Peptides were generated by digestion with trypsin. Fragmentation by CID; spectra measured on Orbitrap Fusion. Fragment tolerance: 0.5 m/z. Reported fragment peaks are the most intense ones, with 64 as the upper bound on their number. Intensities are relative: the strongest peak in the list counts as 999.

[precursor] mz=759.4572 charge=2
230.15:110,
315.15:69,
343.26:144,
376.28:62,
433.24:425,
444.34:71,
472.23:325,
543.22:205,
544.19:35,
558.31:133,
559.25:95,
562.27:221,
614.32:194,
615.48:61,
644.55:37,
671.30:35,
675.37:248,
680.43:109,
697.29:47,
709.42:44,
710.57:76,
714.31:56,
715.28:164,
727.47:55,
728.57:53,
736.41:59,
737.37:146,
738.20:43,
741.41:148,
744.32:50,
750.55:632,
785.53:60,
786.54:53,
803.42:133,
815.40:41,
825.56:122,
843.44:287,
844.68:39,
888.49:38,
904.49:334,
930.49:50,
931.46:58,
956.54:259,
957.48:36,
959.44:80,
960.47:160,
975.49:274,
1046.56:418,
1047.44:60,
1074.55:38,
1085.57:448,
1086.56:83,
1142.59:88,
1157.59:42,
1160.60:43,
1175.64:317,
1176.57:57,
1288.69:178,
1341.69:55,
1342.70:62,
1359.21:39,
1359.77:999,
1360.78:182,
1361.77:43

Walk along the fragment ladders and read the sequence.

Taking the precursor at m/z 759.4572 with its charge of 2+, we get a neutral mass of 1516.900 Da.

y series read C-terminus first; origin at water plus a proton (19.018):
y1 376.28: +357.26 = K(+229.16)
y2 433.24: +56.96 = G
y3 562.27: +129.03 = E
y4 675.37: +113.10 = L/I
y5 803.42: +128.05 = Q
y6 904.49: +101.07 = T
y7 975.49: +71.00 = A
y8 1046.56: +71.07 = A
y9 1175.64: +129.08 = E
From the last y ion to the whole peptide (MH+): 342.27 = L/I with the terminal +229.16

b series (read from the N-terminus; start 1.007, a proton):
b1 343.26: +342.25 = L/I with the terminal +229.16
b2 472.23: +128.97 = E
b3 543.22: +70.99 = A
b4 614.32: +71.10 = A
b5 715.28: +100.96 = T
b6 843.44: +128.16 = Q
b7 956.54: +113.10 = L/I
b8 1085.57: +129.03 = E
b9 1142.59: +57.02 = G
Mass difference, last b ion to MH+ minus H2O: 357.31 = K(+229.16)

The matched peptide reads [+229.1629]-LEAATQLEGK[+229.1629] and has a calculated mass of 1516.887 Da. The steps do not tell L from I, so the letters chosen there are not shown by the ladders.

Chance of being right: 99%
Ions assigned: p-H2O++ = 750.55, b8 = 1085.57, y2 = 433.24, y8 = 1046.56, y6 = 904.49, b2 = 472.23, y9 = 1175.64, b6 = 843.44, y7 = 975.49, b7 = 956.54, y4 = 675.37, y3 = 562.27, b3 = 543.22, b4 = 614.32, b5 = 715.28, b1 = 343.26, y5 = 803.42, b6-H2O = 825.56, b9 = 1142.59, b8 iso1 = 1086.56, a2 = 444.34, a1 = 315.15, y1 = 376.28, b4 iso1 = 615.48, y8 iso1 = 1047.44, y5-H2O = 785.53, y9 iso1 = 1176.57, b5-H2O = 697.29, y9-H2O = 1157.59, a6 = 815.40